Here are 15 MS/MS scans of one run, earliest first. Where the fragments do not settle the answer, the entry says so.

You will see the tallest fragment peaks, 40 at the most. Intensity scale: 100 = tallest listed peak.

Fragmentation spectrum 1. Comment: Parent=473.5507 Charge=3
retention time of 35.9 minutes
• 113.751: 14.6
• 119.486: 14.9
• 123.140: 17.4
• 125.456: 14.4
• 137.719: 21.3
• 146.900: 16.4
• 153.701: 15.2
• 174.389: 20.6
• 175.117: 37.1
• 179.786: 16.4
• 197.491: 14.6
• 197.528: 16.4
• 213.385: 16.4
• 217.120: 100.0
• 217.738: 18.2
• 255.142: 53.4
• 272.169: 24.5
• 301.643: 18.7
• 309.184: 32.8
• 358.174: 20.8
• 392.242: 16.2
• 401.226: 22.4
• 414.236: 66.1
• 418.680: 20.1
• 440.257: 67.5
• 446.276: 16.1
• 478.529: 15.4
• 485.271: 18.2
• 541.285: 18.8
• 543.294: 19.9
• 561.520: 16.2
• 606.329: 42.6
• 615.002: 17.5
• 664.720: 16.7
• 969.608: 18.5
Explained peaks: y1 at 175.12, y2-NH3 at 255.14, y2 at 272.17, b3-H3PO4++ at 309.18, b3++ at 358.17, b1 at 392.24, y4 at 440.26, y6-H3PO4 at 606.33
Interpretation: [+304.2071]-SRS[+79.9663]PS[+79.9663]PAPR (0.95)
Chemical formula: C47[13C]7H94N16[15N]2O22P2 | Theoretical neutral mass: 1417.6441 Da | Precursor error: -9.7 ppm | Matched intensity: 33% | From protein: Mitochondria-eating protein (SPATA18, Q8TC71) | Protein's organism: Homo sapiens

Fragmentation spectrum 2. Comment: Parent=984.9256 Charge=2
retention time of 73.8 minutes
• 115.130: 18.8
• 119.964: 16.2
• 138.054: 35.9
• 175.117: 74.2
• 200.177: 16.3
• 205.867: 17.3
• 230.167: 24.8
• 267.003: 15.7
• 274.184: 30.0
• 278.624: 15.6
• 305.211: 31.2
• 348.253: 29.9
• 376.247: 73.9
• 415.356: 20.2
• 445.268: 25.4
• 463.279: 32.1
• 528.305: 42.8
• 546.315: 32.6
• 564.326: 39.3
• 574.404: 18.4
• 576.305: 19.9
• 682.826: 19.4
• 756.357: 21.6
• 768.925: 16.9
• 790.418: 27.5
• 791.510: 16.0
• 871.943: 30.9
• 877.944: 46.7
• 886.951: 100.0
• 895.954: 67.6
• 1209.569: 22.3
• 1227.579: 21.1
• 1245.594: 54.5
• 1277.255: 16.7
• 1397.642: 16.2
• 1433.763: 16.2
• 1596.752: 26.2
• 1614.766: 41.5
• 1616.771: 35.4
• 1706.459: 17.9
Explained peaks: y1 at 175.12, y2 at 274.18, intact tag at 305.21, a1 at 348.25, b1 at 376.25, b2-H2O at 445.27, b2 at 463.28, b3-H2O at 546.32, b3 at 564.33, b5 at 790.42
Interpretation: [+304.2071]-ASTPEVQS[+79.9663]EQSS[+79.9663]VR (0.40); [+304.2071]-ASTPEVQSEQS[+79.9663]S[+79.9663]VR (0.25); [+304.2071]-ASTPEVQS[+79.9663]EQS[+79.9663]SVR (0.20); [+304.2071]-AST[+79.9663]PEVQS[+79.9663]EQSSVR (0.05)
Same sequence; the site is what is uncertain.
From protein: Sperm acrosome membrane-associated protein 1 (SPACA1, Q9HBV2) | Protein's organism: Homo sapiens

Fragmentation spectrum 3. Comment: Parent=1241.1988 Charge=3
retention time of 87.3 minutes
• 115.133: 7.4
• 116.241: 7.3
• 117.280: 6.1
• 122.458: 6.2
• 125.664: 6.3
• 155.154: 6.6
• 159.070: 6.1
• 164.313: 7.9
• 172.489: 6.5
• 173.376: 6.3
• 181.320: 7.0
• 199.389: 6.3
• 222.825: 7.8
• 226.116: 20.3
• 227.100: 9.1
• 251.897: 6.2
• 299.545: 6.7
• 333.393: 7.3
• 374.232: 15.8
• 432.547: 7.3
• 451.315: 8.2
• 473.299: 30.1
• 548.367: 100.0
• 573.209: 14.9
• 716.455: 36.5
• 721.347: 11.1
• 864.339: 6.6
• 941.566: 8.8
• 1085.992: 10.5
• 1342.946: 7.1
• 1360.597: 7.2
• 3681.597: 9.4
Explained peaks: PQ internal at 226.12, y1 at 451.32, b2-H3PO4 at 473.30, y2 at 548.37, y4 at 716.46, y6 at 941.57, b10-H3PO4 at 1360.60
Interpretation: [+304.2071]-S[+79.9663]VPC[+57.0215]DSNEANEM[+15.9949]M[+15.9949]PETPTGDSDPQPAPK[+304.2071] (0.55); something unlisted (0.45)

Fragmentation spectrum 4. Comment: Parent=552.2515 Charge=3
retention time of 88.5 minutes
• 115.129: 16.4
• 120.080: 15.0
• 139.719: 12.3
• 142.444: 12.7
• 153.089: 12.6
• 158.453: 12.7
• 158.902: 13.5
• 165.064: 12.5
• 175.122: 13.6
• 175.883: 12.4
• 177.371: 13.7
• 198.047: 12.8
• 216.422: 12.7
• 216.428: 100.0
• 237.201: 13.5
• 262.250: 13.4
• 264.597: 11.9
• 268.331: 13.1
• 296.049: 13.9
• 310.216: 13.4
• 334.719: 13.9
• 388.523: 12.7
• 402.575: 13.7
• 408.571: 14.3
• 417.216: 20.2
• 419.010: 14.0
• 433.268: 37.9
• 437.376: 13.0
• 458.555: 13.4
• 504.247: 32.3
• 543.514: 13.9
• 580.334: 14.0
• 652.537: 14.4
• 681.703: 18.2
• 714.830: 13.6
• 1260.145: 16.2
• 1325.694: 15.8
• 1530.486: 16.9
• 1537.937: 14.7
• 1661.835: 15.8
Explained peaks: Imm-F at 120.08, y5 at 417.22, b2 at 433.27, y6 at 504.25, b3 at 580.33
Interpretation: [+304.2071]-GAFSSVS[+79.9663]MSGGAGR (0.35); [+304.2071]-GAFSS[+79.9663]VSMSGGAGR (0.30); [+304.2071]-GAFS[+79.9663]SVSMSGGAGR (0.25)
Same sequence; the site is what is uncertain.
From protein: Keratin, type II cytoskeletal 4 (KRT4, P19013) | Protein's organism: Homo sapiens

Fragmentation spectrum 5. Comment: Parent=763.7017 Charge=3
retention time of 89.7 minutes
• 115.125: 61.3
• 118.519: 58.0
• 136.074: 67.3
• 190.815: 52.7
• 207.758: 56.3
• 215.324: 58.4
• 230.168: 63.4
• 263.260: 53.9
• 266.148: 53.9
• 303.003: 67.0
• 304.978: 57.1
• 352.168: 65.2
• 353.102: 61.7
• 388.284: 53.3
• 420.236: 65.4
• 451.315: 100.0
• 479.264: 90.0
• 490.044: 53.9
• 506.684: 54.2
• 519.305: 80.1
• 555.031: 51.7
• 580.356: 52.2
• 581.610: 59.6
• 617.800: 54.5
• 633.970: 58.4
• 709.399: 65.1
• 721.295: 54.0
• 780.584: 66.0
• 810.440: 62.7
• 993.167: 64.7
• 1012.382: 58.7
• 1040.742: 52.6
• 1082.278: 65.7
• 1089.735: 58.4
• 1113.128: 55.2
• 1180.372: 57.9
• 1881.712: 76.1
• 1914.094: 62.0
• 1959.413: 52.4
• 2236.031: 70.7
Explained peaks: Imm-Y at 136.07, b1 at 420.24, y1 at 451.32, b2 at 519.31, y2 at 580.36, y3 at 709.40, y4 at 810.44
Interpretation: [+304.2071]-DVSQS[+79.9663]SIYSQTEEK[+304.2071] (0.35); [+304.2071]-DVS[+79.9663]QSSIYSQTEEK[+304.2071] (0.30); [+304.2071]-DVSQSS[+79.9663]IYSQTEEK[+304.2071] (0.15); [+304.2071]-DVSQSSIY[+79.9663]SQTEEK[+304.2071] (0.05); something unlisted (0.15)
Same sequence; the site is what is uncertain.
From protein: Semenogelin-1 (SEMG1, P04279) | Protein's organism: Homo sapiens

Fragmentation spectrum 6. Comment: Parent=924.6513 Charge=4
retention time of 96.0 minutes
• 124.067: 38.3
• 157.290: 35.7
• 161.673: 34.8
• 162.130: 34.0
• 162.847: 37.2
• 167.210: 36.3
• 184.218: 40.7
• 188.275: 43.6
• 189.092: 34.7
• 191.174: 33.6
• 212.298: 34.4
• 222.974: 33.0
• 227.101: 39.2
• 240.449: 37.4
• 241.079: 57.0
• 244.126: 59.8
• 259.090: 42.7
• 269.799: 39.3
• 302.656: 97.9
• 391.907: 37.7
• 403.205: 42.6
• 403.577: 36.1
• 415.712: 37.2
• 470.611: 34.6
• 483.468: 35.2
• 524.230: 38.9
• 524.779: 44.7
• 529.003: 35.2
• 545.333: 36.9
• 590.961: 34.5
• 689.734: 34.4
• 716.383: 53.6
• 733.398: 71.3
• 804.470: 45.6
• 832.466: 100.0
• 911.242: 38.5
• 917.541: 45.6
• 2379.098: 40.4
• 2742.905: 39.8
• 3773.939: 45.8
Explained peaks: y2-NH3 at 227.10, y2 at 244.13, b4 at 733.40, b5 at 832.47
Interpretation: [+304.2071]-LEEGVASDEEAEEAQPGSGPSPEPEGS[+79.9663]PPAHPQ (0.30); [+304.2071]-LEEGVAS[+79.9663]DEEAEEAQPGSGPSPEPEGSPPAHPQ (0.20); [+304.2071]-LEEGVASDEEAEEAQPGSGPS[+79.9663]PEPEGSPPAHPQ (0.05); something unlisted (0.45)
Same sequence; the site is what is uncertain.

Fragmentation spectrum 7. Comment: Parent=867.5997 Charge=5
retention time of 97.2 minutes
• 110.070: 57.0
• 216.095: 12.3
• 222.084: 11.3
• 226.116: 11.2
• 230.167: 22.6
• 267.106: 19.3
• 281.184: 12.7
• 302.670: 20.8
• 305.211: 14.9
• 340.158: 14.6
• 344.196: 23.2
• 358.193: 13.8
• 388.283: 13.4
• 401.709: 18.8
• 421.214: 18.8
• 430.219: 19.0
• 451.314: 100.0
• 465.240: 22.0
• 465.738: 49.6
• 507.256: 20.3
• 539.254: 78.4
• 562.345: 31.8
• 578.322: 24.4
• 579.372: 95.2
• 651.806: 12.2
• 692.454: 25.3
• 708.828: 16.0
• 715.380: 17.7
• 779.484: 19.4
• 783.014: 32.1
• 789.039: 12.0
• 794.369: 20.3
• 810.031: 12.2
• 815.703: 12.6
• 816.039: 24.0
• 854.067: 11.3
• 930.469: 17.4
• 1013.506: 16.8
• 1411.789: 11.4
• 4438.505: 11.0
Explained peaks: Imm-H at 110.07, TN internal at 216.10, PQ internal at 226.12, HE internal at 267.11, intact tag at 305.21, PQN internal at 340.16, b3++ at 358.19, b4++ at 401.71, b5-H2O++ at 421.21, b5++ at 430.22, y1 at 451.31, b1 at 465.24, b6++ at 465.74, b7++ at 539.25, y2-NH3 at 562.35, b2 at 578.32, y2 at 579.37, b9++ at 651.81, y3 at 692.45, b10++ at 708.83, b3 at 715.38, y4 at 779.48, b6 at 930.47, b7-CH4SO at 1013.51
Interpretation: [+304.2071]-C[+57.0215]IHSGAM[+15.9949]PQNY[+79.9663]QDSLGHEVIVNNQC[+57.0215]STNSLQK[+304.2071] (0.30); [+304.2071]-C[+57.0215]IHSGAM[+15.9949]PQNYQDS[+79.9663]LGHEVIVNNQC[+57.0215]STNSLQK[+304.2071] (0.25); [+304.2071]-C[+57.0215]IHSGAM[+15.9949]PQNYQDSLGHEVIVNNQC[+57.0215]S[+79.9663]TNSLQK[+304.2071] (0.20); [+304.2071]-C[+57.0215]IHSGAM[+15.9949]PQNYQDSLGHEVIVNNQC[+57.0215]ST[+79.9663]NSLQK[+304.2071] (0.10)
Same sequence; the site is what is uncertain.
From protein: A-kinase anchor protein 4 (AKAP4, Q5JQC9) | Protein's organism: Homo sapiens

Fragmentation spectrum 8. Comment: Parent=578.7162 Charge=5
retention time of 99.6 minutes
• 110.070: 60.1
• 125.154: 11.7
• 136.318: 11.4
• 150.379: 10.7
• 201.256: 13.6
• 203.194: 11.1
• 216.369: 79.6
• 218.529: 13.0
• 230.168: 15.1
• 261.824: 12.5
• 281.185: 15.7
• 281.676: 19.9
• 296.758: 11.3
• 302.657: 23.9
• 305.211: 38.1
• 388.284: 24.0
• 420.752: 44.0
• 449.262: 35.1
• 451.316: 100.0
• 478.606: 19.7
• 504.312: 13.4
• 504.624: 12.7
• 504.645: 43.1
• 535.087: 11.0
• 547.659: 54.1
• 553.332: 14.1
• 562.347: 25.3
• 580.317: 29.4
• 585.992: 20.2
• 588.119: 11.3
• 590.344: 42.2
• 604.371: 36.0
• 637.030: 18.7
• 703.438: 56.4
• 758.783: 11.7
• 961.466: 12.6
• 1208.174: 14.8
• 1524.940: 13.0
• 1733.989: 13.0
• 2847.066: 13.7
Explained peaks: Imm-H at 110.07, y2-NH3++ at 281.68, intact tag at 305.21, b4++ at 420.75, b5++ at 449.26, y1 at 451.32, y2-NH3 at 562.35, b2 at 604.37, b3 at 703.44
Interpretation: [+304.2071]-LWVHGLSK[+304.2071]EQASAS[+79.9663]GAQK[+304.2071] (0.45); [+304.2071]-LWVHGLSK[+304.2071]EQAS[+79.9663]ASGAQK[+304.2071] (0.25); [+304.2071]-LWVHGLS[+79.9663]K[+304.2071]EQASASGAQK[+304.2071] (0.15)
Same sequence; the site is what is uncertain.
From protein: Semenogelin-2 (SEMG2, Q02383) | Protein's organism: Homo sapiens

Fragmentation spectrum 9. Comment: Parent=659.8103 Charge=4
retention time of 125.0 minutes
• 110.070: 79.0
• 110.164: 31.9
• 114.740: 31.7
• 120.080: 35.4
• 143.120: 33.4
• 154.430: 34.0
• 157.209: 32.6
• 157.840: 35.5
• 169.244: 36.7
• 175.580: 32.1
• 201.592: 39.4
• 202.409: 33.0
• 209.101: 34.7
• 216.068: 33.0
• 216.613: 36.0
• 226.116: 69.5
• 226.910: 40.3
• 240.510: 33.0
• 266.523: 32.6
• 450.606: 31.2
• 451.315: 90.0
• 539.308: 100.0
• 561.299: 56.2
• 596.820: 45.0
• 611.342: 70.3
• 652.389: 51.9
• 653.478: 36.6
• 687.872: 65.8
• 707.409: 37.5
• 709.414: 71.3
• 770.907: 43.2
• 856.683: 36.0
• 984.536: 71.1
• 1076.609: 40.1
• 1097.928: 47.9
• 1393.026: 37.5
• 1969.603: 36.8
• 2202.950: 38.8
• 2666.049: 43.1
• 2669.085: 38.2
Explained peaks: Imm-H at 110.07, Imm-F at 120.08, HA internal at 209.10, y1 at 451.32, b2 at 539.31, b7++ at 561.30, b8++ at 596.82, y2 at 611.34, b3 at 652.39, b10-H3PO4++ at 687.87, b4 at 709.41, b6 at 984.54
Interpretation: [+304.2071]-YALGFQHALS[+79.9663]PSTS[+79.9663]TC[+57.0215]K[+304.2071] (0.35); [+304.2071]-YALGFQHALS[+79.9663]PST[+79.9663]STC[+57.0215]K[+304.2071] (0.30); [+304.2071]-YALGFQHALS[+79.9663]PS[+79.9663]TSTC[+57.0215]K[+304.2071] (0.20); [+304.2071]-YALGFQHALS[+79.9663]PSTST[+79.9663]C[+57.0215]K[+304.2071] (0.10)
Same sequence; the site is what is uncertain.
From protein: A-kinase anchor protein 4 (AKAP4, Q5JQC9) | Protein's organism: Homo sapiens

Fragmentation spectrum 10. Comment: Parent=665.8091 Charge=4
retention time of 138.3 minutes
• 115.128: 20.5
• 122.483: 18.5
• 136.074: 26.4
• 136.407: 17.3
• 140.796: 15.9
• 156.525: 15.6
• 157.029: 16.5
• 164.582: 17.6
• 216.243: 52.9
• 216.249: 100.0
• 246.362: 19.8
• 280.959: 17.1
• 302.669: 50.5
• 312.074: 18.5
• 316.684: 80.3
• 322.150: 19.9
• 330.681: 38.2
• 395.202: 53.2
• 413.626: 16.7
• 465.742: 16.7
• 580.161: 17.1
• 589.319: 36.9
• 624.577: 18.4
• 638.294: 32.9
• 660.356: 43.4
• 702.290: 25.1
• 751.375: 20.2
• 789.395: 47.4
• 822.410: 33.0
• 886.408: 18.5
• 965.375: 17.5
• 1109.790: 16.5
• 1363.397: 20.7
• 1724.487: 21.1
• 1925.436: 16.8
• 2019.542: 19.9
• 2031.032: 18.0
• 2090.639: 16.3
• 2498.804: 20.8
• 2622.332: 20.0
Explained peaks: Imm-Y at 136.07, y2 at 322.15, b4-H3PO4 at 589.32, b5-H3PO4 at 660.36, y5 at 702.29, b6-H3PO4 at 789.40, y7 at 886.41
Interpretation: [+304.2071]-GTGS[+79.9663]AEAVLQNAYQAIHNEM[+15.9949]R (0.55); [+304.2071]-GT[+79.9663]GSAEAVLQNAYQAIHNEM[+15.9949]R (0.30)
Same sequence; the site is what is uncertain.
From protein: A-kinase anchor protein 3 (AKAP3, O75969) | Protein's organism: Homo sapiens

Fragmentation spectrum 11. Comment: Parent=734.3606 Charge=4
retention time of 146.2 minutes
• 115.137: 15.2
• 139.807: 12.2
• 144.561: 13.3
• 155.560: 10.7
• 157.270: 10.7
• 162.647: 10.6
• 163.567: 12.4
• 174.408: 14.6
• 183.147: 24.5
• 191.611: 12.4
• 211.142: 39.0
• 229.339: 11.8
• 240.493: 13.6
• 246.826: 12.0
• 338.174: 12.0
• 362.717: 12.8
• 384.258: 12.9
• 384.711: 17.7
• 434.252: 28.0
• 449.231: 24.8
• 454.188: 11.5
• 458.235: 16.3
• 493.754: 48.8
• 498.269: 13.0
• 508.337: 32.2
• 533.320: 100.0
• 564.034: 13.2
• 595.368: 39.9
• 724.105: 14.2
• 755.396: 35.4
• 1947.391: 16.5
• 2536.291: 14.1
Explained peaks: b1 at 434.25, y2 at 508.34, b2 at 533.32, y3 at 595.37, y4 at 755.40
Interpretation: [+304.2071]-EVPS[+79.9663]SEAAEDVMVAAPLVC[+57.0215]SGK[+304.2071] (0.35); [+304.2071]-EVPSS[+79.9663]EAAEDVMVAAPLVC[+57.0215]SGK[+304.2071] (0.25); something unlisted (0.40)
Same sequence; the site is what is uncertain.

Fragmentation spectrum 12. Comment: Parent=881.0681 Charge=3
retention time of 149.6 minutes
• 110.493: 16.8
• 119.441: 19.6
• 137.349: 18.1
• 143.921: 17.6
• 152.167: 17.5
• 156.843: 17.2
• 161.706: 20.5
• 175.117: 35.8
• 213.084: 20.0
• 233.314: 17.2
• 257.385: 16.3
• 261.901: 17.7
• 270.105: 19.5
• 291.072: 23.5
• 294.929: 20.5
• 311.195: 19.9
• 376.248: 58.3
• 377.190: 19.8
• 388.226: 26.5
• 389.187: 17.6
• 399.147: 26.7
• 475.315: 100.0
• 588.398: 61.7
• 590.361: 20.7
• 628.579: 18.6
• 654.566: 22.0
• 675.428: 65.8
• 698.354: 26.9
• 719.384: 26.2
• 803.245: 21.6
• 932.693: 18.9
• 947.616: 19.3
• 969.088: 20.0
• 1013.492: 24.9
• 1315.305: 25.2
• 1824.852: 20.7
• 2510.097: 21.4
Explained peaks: y1 at 175.12, PD internal at 213.08, PDG internal at 270.11, b1 at 376.25, y3 at 388.23, PDGE internal at 399.15, b2 at 475.32, b3 at 588.40, b4 at 675.43, y5 at 698.35, y8 at 1013.49
Interpretation: [+304.2071]-AVISPDGEC[+57.0215]S[+79.9663]IDDLSFYVNR (0.80); [+304.2071]-AVISPDGEC[+57.0215]SIDDLS[+79.9663]FYVNR (0.05); something unlisted (0.15)
Same sequence; the site is what is uncertain.
From protein: A-kinase anchor protein 4 (AKAP4, Q5JQC9) | Protein's organism: Homo sapiens

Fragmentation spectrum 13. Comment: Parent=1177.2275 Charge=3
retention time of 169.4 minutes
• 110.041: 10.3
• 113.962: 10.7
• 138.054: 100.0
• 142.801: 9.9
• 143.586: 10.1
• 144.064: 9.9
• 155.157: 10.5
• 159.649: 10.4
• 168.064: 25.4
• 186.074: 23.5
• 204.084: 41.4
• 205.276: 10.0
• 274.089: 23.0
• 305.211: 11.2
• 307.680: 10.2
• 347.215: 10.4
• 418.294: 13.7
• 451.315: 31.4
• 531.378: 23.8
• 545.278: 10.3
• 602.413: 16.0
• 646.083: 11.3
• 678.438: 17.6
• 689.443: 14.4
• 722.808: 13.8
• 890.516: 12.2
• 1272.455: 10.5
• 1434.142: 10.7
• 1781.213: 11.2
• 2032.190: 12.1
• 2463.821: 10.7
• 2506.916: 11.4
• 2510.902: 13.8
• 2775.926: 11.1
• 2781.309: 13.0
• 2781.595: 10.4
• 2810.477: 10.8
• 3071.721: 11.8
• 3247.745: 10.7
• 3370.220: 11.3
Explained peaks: intact tag at 305.21, b1 at 418.29, y1 at 451.32, b2 at 531.38, b3 at 602.41, y3 at 678.44, b4 at 689.44, y5 at 890.52
Interpretation: [+304.2071]-ILASS[+79.9663]C[+57.0215]C[+57.0215]SSNILGSVNVC[+57.0215]GFEPDQVK[+304.2071] (0.35); [+304.2071]-ILASSC[+57.0215]C[+57.0215]S[+79.9663]SNILGSVNVC[+57.0215]GFEPDQVK[+304.2071] (0.25); [+304.2071]-ILASSC[+57.0215]C[+57.0215]SS[+79.9663]NILGSVNVC[+57.0215]GFEPDQVK[+304.2071] (0.20); [+304.2071]-ILASSC[+57.0215]C[+57.0215]SSNILGS[+79.9663]VNVC[+57.0215]GFEPDQVK[+304.2071] (0.10)
Same sequence; the site is what is uncertain.
From protein: Outer dense fiber protein 1 (ODF1, Q14990) | Protein's organism: Homo sapiens

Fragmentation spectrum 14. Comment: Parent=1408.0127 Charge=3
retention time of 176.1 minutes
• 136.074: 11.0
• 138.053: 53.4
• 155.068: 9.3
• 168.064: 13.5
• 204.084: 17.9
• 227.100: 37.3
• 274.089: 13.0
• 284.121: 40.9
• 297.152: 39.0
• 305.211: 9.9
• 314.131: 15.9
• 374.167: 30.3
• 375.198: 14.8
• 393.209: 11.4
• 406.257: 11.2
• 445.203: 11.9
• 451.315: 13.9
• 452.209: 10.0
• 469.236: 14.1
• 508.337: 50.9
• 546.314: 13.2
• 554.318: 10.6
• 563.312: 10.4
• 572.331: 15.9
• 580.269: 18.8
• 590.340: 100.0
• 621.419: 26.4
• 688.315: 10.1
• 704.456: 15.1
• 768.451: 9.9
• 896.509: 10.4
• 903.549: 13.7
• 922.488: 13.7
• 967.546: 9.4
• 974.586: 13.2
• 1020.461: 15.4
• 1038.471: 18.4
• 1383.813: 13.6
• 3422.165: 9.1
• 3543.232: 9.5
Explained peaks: Imm-Y at 136.07, PAD internal at 284.12, PAQ internal at 297.15, intact tag at 305.21, SPE internal at 314.13, PEF internal at 374.17, PPPT internal at 393.21, b1 at 406.26, PEFA internal at 445.20, y1 at 451.32, PADPA internal at 452.21, y2 at 508.34, PPPTAV internal at 563.31, PADPAQ internal at 580.27, b3-H3PO4 at 590.34, y3 at 621.42, b3 at 688.32, y4-CH4SO at 704.46, y4 at 768.45, y5 at 896.51, y6-CH4SO at 903.55, y6 at 967.55, y7-CH4SO at 974.59, b7-H3PO4 at 1038.47, y11-CH4SO at 1383.81
Interpretation: [+304.2071]-TTT[+79.9663]PPSS[+79.9663]PPPTAVSPEFAYVPADPAQLAAQM[+15.9949]LGK[+304.2071] (0.45); [+304.2071]-TT[+79.9663]TPPSS[+79.9663]PPPTAVSPEFAYVPADPAQLAAQM[+15.9949]LGK[+304.2071] (0.15); [+304.2071]-TTT[+79.9663]PPSSPPPTAVS[+79.9663]PEFAYVPADPAQLAAQM[+15.9949]LGK[+304.2071] (0.10); [+304.2071]-TTT[+79.9663]PPS[+79.9663]SPPPTAVSPEFAYVPADPAQLAAQM[+15.9949]LGK[+304.2071] (0.10); something unlisted (0.20)
Same sequence; the site is what is uncertain.

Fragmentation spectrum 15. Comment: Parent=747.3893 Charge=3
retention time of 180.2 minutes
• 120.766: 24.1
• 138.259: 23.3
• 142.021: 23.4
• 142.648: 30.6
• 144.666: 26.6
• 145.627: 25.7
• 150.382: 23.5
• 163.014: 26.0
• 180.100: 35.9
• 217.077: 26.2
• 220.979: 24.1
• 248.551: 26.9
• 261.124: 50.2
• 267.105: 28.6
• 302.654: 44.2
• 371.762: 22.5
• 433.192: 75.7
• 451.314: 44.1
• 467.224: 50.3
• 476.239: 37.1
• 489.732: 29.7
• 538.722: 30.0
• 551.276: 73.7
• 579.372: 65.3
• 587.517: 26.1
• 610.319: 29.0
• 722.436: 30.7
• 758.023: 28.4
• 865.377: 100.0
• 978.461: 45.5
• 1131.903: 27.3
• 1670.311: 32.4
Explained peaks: y1 at 451.31, b2 at 551.28, y2 at 579.37, b5-H3PO4 at 865.38, b6-H3PO4 at 978.46
Interpretation: [+304.2071]-MDMS[+79.9663]NIVLM[+15.9949]LIQK[+304.2071] (0.90)
Chemical formula: C82[13C]14H169N18[15N]4O29PS3 | Theoretical neutral mass: 2239.1677 Da | Precursor error: -9.6 ppm | Matched intensity: 28% | From protein: A-kinase anchor protein 4 (AKAP4, Q5JQC9) | Protein's organism: Homo sapiens

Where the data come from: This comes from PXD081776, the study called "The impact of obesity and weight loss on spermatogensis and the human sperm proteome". The sample under study is from Homo sapiens. Obese participants were followed before and 3 and 6 months after bariatric surgery, and compared with normal-weight controls. Sperm and seminal fluid proteomes and phosphoproteomes were measured with TMT labelling. Sonication, trypsin digestion (S-trap), TMTpro labelling with global internal standard, Fe(III)-NTA phosphopeptide enrichment, high-pH fractionation, nanoLC (180 min gradient) on Q Exactive HF-X. Digest: trypsin. How were the ions fragmented? By HCD.